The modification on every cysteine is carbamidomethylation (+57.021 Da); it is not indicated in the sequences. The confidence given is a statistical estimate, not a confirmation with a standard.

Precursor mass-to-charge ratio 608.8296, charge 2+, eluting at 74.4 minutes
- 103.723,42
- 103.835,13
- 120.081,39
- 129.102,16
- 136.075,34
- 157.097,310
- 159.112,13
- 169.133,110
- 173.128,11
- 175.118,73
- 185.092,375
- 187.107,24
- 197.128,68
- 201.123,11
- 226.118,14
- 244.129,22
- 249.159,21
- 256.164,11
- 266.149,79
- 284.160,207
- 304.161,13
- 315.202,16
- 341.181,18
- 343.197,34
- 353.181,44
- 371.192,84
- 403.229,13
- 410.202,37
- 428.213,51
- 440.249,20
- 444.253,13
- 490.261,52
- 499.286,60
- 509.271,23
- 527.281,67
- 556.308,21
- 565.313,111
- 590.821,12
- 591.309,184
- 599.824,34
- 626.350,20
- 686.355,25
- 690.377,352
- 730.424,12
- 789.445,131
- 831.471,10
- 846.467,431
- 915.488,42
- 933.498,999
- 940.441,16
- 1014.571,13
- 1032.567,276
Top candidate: SPVSGVVTSVER
Certainty: near certain
Mods: none
Molecular formula: C51H89N15O19
Cleavage: one end was not made by the enzyme
Order taken from the database: none
Fragment assignments:
157.097 a2
159.112 internal VS-CO
169.133 internal PV-CO
173.128 internal VT-CO
175.118 y1
185.092 b2
187.107 internal VS
197.128 internal PV
201.123 internal VT
226.118 internal VSG-H2O
244.129 internal VSG
256.164 a3
266.149 b3-H2O
284.160 b3
304.161 y2
341.181 internal PVSG
343.197 a4
353.181 b4-H2O
371.192 b4
403.229 y3
410.202 b5-H2O
428.213 b5
440.249 internal PVSGV
490.261 y4
499.286 a6
509.271 b6-H2O
527.281 b6
556.308 y11-H2O++
565.313 y11++
591.309 y5
599.824 prec-H2O++
626.350 b7
690.377 y6
789.445 y7
846.467 y8
915.488 y9-H2O
933.498 y9
1032.567 y10

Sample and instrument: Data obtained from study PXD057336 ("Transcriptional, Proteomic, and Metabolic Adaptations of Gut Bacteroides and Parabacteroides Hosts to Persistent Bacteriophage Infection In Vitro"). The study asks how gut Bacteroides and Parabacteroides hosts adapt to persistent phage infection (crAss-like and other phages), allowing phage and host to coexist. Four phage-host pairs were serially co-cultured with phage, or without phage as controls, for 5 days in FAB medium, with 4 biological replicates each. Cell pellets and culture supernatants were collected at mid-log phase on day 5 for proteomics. Digestion enzyme: trypsin. Instrument and fragmentation method: Orbitrap Exploris 480, HCD.